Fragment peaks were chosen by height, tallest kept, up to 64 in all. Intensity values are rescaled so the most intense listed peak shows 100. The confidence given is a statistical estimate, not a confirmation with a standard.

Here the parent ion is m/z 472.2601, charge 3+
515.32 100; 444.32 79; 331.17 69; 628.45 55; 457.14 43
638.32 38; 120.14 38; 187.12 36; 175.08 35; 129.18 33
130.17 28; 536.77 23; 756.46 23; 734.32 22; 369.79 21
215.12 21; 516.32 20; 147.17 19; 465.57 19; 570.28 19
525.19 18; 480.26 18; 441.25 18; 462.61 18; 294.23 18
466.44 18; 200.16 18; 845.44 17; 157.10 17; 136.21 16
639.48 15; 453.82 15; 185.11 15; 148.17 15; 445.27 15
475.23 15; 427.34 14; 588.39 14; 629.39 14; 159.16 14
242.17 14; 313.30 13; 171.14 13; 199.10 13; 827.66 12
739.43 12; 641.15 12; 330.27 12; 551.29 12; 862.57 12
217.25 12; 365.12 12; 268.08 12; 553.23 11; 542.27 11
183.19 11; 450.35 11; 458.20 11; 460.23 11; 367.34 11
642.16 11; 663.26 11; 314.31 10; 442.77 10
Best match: ESSNGLAQLALGVR
Confidence: 0.99
Calculated mass: 1413.7576 Da; Error: +0.6 ppm; Backbone bonds with an ion: 7 of 13; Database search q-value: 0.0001; Observed mass: 1413.758 Da; Order not fixed by the main ion series: E1-G5, L6-A7, G12-V13
Peak labels: {"y1": 175.08, "y3": 331.17, "y4": 444.32, "y5": 515.32, "y6": 628.45, "y7": 756.46, "b5": 475.23, "b7++": 330.27, "y1-H2O": 157.10, "b2-H2O": 199.10, "b5-H2O": 457.14, "b6-H2O": 570.28, "y4 M+1": 445.27, "b5-H2O M+1": 458.20, "y5 M+1": 516.32, "y6 M+1": 629.39}

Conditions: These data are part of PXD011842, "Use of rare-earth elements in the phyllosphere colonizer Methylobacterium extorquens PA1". The biological source of the sample is Methylorubrum extorquens PA1. Experimental condition: strain: PA1; material: bacterial cells; setting: in planta (Arabidopsis thaliana phyllosphere). Protease: trypsin. Instrument and fragmentation method: Orbitrap Fusion, HCD. MS2 resolution: low (0.5 m/z tolerance).